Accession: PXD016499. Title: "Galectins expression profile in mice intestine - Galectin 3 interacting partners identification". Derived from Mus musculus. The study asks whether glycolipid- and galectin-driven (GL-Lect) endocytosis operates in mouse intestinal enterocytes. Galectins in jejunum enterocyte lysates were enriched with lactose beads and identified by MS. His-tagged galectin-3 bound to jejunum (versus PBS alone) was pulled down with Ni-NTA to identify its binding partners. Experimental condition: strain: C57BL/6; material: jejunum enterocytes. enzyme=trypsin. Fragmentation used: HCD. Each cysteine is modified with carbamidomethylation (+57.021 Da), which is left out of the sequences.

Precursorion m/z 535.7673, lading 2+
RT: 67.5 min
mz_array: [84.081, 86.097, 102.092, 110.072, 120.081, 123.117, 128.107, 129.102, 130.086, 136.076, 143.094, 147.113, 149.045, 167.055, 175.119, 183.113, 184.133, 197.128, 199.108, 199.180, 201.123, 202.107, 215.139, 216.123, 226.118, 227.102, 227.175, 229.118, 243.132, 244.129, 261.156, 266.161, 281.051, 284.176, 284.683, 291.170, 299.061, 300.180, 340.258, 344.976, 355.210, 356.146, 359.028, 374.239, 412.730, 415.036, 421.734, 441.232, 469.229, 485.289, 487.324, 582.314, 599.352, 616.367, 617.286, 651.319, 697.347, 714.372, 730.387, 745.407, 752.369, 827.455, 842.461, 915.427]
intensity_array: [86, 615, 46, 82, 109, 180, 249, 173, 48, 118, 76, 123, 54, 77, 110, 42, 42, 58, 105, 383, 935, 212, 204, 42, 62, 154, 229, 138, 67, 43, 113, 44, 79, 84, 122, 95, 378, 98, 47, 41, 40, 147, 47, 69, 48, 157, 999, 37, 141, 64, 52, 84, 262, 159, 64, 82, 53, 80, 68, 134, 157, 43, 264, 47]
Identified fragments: 175.12 is y_1, 651.32 is y_5, 752.37 is y_6, 915.43 is y_7, 128.11 is a_1, 291.17 is a_2, 86.10 is immonium L/I, 120.08 is immonium F, 136.08 is immonium Y
Best match: [+42.0106]-IYTFNQSR, probability 0.65
Measured neutral mass: 1069.520 Da